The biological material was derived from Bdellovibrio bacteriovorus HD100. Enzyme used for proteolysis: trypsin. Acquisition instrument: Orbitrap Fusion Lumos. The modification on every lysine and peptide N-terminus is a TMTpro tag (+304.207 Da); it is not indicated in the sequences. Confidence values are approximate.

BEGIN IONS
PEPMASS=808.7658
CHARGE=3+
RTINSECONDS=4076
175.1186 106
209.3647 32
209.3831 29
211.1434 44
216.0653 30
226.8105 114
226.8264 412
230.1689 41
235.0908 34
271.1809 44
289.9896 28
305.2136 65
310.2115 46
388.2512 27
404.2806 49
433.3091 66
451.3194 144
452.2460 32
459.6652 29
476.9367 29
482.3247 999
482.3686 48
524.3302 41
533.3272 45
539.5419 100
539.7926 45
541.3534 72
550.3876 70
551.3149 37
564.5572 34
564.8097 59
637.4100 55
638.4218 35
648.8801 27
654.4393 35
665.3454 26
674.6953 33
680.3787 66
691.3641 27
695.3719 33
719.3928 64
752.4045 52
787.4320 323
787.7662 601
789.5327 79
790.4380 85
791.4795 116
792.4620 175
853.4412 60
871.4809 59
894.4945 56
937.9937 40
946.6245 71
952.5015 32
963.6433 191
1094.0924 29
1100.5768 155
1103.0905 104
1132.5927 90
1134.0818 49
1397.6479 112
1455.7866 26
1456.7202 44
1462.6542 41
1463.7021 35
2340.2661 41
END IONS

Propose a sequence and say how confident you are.
M(ox)VGSGTYNSEDPLVLPIRR
Chance of being right: 99%
Next best: none

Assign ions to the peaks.
175.12: y1 +R, 541.35: y4 +PIR, 271.18: y4++, 654.44: y5 +L, 963.64: y8 +PLV, 482.32: y8++, 452.25: b1 +M(ox), 551.31: b2 +V, 695.37: b4 +GS, 752.40: b5 +G, 853.44: b6 +T, 524.33: y4-NH3, 637.41: y5-NH3, 946.62: y8-NH3, 952.50: b7-CH4SO, 1397.65: b11-CH4SO, 787.43: p-CH4SO+++, 310.21: PLV internal, 305.21: cleaved tag, 787.77: p-CH4SO+++ iso1